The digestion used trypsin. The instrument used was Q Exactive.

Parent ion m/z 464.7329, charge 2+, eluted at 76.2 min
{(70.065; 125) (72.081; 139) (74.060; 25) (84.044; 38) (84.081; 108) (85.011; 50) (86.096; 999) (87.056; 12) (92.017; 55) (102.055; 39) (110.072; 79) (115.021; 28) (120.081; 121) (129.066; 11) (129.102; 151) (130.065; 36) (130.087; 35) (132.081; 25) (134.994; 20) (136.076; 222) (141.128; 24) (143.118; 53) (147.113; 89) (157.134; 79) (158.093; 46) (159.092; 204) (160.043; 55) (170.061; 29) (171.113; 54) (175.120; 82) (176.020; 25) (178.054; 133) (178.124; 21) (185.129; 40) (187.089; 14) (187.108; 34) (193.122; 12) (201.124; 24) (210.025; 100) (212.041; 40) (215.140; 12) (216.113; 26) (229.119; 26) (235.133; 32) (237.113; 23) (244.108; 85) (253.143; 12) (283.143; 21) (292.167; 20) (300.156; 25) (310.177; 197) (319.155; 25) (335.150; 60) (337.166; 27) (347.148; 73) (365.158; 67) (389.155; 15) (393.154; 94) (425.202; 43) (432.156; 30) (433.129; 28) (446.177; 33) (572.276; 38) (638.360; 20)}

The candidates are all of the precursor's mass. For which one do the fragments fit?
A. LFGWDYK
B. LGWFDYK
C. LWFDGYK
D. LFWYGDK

B

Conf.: very strong
Annotated peaks:
86.10,immonium L/I
136.08,immonium Y
159.09,immonium W
310.18,y2
129.10,y1-18
120.08,immonium F
84.08,immonium K-17
147.11,y1
244.11,int. GW
171.11,b2
143.12,a2
425.20,y3
572.28,y4
130.09,y1-17
216.11,int. GW-28
292.17,y2-18